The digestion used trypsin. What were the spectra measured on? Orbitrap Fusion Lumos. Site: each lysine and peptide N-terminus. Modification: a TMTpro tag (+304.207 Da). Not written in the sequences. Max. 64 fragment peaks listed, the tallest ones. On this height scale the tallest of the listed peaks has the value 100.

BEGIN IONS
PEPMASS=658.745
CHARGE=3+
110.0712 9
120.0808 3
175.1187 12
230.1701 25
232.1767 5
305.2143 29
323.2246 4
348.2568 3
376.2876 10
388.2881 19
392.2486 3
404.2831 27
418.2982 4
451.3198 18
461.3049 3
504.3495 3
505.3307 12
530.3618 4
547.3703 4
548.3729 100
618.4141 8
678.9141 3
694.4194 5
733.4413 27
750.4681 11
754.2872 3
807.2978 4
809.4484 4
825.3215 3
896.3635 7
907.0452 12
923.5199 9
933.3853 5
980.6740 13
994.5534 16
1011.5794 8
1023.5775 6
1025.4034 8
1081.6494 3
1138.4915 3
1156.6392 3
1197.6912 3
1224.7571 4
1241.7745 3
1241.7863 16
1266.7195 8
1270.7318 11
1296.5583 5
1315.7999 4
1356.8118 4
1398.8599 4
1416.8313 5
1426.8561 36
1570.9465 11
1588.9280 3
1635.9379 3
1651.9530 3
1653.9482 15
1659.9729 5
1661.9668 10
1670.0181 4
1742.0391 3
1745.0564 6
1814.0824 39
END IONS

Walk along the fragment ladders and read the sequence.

Precursor neutral mass is 1973.213 Da (m/z 658.745, charge state 3+).

The y series goes from the C-terminus, and its starting value is water plus a proton (19.018):
y1 451.3198: +432.3020 = K(+304.21)
y2 548.3729: +97.0531 = P
y3 980.6740: +432.3011 = K(+304.21)
y5 1241.7863: +261.1123 = tentatively F + N, order unknown
y6 1356.8118: +115.0255 = D
y8 1570.9465: +214.1347 = tentatively L/I + T, order unknown
Delta mass, final y ion to intact peptide (MH+): 403.27 = V with the terminal +304.21

We read the b series from the N-terminus, starting from a proton (1.007):
b1 404.2831: +403.2758 = V with the terminal +304.21
b2 505.3307: +101.0476 = T
b3 618.4141: +113.0834 = L/I
b4 733.4413: +115.0272 = D
b5 923.5199: +190.0786 = W(+3.99)
b6 994.5534: +71.0335 = A
b7 1426.8561: +432.3027 = K(+304.21)
Step from the final b ion to the whole peptide (MH+ - H2O): 529.35 = tentatively K(+304.21) + P, order unknown

The matched peptide reads VTLDW(kyn)AKPK and has a calculated mass of 1973.213 Da. The mass differences alone cannot distinguish L from I.

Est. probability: 90%
What each peak is: intact tag at 305.2143; a1 at 376.2876; b1 at 404.2831; y1 at 451.3198; internal-AK at 504.3495; b2 at 505.3307; y2-H2O at 530.3618; y2 at 548.3729; b3 at 618.4141; y6++ at 678.9141; internal-W(kyn)AK at 694.4194; b4 at 733.4413; internal-DW(kyn)AK at 809.4484; b5 at 923.5199; y3 at 980.6740; b6 at 994.5534; y5-NH3 at 1224.7571; y5 at 1241.7863; y6 at 1356.8118; a7 at 1398.8599; b7 at 1426.8561; y8 at 1570.9465